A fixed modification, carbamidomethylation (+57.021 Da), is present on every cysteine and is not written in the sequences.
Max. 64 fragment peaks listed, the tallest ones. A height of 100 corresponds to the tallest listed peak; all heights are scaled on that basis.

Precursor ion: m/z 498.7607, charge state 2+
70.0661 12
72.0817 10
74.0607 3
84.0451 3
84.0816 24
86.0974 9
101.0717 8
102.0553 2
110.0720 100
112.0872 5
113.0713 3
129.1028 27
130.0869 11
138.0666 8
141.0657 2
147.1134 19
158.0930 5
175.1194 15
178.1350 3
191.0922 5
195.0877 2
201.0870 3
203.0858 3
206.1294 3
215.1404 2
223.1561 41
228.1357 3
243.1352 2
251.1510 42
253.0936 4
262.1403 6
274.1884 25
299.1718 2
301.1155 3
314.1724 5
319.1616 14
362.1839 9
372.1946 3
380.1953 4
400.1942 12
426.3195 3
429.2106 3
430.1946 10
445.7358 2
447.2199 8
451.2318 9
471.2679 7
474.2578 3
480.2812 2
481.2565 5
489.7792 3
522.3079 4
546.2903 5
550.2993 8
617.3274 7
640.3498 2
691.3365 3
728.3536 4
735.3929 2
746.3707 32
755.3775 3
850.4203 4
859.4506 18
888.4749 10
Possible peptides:
1) HLEAVQGDK: 99%
Modified residues: none
Theoretical neutral mass: 995.5036 Da
Precursor error: +3.2 ppm
Matched intensity: 74%
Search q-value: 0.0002
Precursor neutral mass: 995.507 Da
Order taken from the database: none
Peaks accounted for: imm H at 110.0720 | b2 at 251.1510 | a2 at 223.1561 | y7 at 746.3707 | y1-H2O at 129.1028 | imm K-NH3 at 84.0816 | y1 at 147.1134 | y8 at 859.4506 | y3 at 319.1616 | y1-NH3 at 130.0869 | imm V at 72.0817 | y4-NH3 at 430.1946 | imm L/I at 86.0974 | b4 at 451.2318 | b3-H2O at 362.1839 | y4 at 447.2199 | imm Q at 101.0717 | b5 at 550.2993 | y6 at 617.3274 | y2 at 262.1403 | internal-LEA at 314.1724 | y5 at 546.2903 | b3 at 380.1953 | a5 at 522.3079 | y7-H2O at 728.3536 | y4-H2O at 429.2106 | internal-EA at 201.0870 | imm E-H2O at 84.0451 | internal-VQ at 228.1357 | internal-QGD at 301.1155 | internal-LE-CO at 215.1404 | imm E at 102.0553 | internal-AVQ at 299.1718 | internal-LE at 243.1352

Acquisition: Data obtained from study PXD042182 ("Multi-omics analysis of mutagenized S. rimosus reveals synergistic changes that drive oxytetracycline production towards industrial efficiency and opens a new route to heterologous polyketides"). Sample origin: Streptomyces rimosus subsp. rimosus. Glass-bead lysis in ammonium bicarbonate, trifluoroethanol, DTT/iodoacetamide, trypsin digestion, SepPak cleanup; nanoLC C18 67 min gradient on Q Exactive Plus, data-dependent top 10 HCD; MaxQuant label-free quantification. Recorded for this sample: material: cells. Digestion enzyme: trypsin. Fragment peaks have been charge-reduced to 1+ wherever their charge could be determined.